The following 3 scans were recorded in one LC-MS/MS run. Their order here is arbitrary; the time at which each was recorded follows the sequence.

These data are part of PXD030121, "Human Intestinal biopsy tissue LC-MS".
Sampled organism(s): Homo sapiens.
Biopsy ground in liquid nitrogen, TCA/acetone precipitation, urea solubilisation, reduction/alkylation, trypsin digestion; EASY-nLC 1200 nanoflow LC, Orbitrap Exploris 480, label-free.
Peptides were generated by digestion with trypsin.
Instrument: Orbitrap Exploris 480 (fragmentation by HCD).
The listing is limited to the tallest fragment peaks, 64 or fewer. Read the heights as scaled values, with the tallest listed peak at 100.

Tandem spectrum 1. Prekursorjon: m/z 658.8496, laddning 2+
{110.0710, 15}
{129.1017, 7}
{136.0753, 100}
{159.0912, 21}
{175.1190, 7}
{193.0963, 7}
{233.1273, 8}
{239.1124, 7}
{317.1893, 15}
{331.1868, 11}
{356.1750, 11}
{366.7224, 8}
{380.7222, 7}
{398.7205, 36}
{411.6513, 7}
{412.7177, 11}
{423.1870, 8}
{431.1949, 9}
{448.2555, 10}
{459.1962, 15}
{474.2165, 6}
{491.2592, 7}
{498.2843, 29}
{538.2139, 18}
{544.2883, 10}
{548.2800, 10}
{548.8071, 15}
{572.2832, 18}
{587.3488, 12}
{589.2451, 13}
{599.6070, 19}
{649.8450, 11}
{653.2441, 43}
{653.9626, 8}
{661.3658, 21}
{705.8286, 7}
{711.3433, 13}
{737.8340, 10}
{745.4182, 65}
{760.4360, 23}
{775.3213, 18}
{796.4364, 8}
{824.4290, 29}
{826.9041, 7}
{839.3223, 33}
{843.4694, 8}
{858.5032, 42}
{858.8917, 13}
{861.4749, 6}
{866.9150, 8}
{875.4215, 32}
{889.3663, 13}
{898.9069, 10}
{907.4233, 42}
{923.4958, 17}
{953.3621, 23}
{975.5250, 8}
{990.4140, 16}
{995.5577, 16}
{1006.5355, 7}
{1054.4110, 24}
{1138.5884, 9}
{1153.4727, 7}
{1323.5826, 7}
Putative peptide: GYTHLSAGELLR
Assignment confidence: 0.99
Assignments:
110.0710  Imm-H
136.0753  Imm-Y
175.1190  y1+
193.0963  a2+
459.1962  b4+
498.2843  y9++
544.2883  a5+
548.8071  y10++
572.2832  b5+
587.3488  y5+
649.8450  p-H2O++
745.4182  y7+
858.5032  y8+
995.5577  y9+
RT: 43.7 min

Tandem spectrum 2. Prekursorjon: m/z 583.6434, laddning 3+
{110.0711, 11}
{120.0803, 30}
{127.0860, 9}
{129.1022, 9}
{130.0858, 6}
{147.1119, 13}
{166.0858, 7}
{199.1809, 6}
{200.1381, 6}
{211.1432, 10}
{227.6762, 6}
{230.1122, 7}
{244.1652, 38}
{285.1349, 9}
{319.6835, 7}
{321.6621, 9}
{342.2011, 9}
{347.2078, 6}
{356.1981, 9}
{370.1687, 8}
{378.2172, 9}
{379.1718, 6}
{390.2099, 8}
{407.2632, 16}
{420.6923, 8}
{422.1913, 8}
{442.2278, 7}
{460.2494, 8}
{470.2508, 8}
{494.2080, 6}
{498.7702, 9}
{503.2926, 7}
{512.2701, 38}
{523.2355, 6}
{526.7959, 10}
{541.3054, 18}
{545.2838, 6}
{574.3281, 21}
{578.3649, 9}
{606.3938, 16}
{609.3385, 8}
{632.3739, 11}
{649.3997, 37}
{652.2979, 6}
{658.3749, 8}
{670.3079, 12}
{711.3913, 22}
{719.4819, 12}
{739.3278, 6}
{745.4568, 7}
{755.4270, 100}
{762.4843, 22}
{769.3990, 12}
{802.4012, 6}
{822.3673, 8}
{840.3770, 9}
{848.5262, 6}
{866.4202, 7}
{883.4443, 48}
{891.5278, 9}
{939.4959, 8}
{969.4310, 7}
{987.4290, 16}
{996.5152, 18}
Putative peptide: FHHTFSTEIAK(+43.01)FLK
Assignment confidence: 0.90
Assignments:
110.0711  Imm-H
120.0803  Imm-F
129.1022  y1-H2O+
130.0858  y1-NH3+
147.1119  y1+
285.1349  b2+
370.1687  b6-H2O++
379.1718  b6++
390.2099  AK(+43.01)F internal
407.2632  y3+
420.6923  b7-H2O++
422.1913  b3+
503.2926  IAK(+43.01)F internal
523.2355  b4+
578.3649  y4+
632.3739  y5-NH3+
649.3997  y5+
652.2979  b5-H2O+
670.3079  b5+
739.3278  b6-H2O+
745.4568  y6-NH3+
762.4843  y6+
840.3770  b7-H2O+
891.5278  y7+
987.4290  b8+
RT: 58.4 min

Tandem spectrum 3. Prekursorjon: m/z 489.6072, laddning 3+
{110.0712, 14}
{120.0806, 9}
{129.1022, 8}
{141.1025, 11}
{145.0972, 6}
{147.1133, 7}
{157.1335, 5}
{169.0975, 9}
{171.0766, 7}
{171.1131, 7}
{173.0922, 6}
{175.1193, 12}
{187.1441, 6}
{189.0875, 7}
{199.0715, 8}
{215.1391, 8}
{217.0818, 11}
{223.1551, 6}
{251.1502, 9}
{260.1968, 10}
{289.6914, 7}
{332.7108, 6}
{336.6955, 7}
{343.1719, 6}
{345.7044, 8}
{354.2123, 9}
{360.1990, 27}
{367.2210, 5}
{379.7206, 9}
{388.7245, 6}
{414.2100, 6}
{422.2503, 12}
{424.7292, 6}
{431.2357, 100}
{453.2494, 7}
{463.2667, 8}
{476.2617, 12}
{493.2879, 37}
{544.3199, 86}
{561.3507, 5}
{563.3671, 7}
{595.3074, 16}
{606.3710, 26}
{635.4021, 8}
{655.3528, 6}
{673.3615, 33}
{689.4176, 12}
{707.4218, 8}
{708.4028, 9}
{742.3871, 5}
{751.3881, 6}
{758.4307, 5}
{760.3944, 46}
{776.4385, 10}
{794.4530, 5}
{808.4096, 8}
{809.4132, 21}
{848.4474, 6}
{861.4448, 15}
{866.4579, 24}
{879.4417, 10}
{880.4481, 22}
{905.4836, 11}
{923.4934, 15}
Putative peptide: HLK(+43.01)ALTSELANAR
Assignment confidence: 0.90
Assignments:
110.0712  Imm-H
171.0766  TS-H2O internal
175.1193  y1+
187.1441  LT-CO internal
189.0875  TS internal
199.0715  SE-H2O internal
215.1391  LT internal
217.0818  SE internal
223.1551  a2+
251.1502  b2+
343.1719  y3-NH3+
354.2123  b6++
360.1990  y3+
388.7245  b7-H2O++
414.2100  y4-NH3+
422.2503  b3+
431.2357  y4+
453.2494  b8-H2O++
476.2617  b4-NH3+
493.2879  b4+
544.3199  y5+
606.3710  b5+
655.3528  y6-H2O+
673.3615  y6+
707.4218  b6+
742.3871  y7-H2O+
760.3944  y7+
776.4385  b7-H2O+
794.4530  b7+
861.4448  y8+
905.4836  b8-H2O+
923.4934  b8+
RT: 35.7 min